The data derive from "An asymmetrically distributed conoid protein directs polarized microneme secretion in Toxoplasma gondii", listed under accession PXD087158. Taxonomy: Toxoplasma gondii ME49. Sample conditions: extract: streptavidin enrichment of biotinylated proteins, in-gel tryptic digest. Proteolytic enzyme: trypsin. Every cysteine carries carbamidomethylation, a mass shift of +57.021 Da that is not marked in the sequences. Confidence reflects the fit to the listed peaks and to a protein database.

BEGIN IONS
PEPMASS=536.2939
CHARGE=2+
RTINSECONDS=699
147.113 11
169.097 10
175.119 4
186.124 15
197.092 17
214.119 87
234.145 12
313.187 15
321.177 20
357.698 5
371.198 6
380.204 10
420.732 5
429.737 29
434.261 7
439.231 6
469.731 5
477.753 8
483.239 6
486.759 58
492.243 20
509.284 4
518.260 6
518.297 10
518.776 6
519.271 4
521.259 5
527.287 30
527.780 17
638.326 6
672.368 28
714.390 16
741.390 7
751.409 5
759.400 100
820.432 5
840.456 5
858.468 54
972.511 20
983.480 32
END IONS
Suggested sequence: VNVSHTISSK (secure)
Molecular formula: C45H78N14O16
Calculated monoisotopic mass: 1070.5720 Da
Error: +1.1 ppm
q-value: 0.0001
Protein: Serine protease (TGME49_290840, S8F082)
Protein positions: 752-761
Order not fixed by the main ion series: H5-T6
Fragment ions:
mz,ion
759.40,y7
214.12,b2
486.76,y9^2
858.47,y8
527.29,prec-H2O^2
429.74,y8^2
672.37,y6
321.18,y3
972.51,y9
527.78,prec-NH3^2
197.09,b2-NH3
313.19,b3
186.12,a2
234.15,y2
147.11,y1
380.20,y7^2
477.75,y9-H2O^2
741.39,y7-H2O
434.26,y4
439.23,internal-SHTI
371.20,y7-H2O^2
638.33,b6
420.73,y8-H2O^2
751.41,b7
820.43,b8-H2O
840.46,y8-H2O
519.27,b5-H2O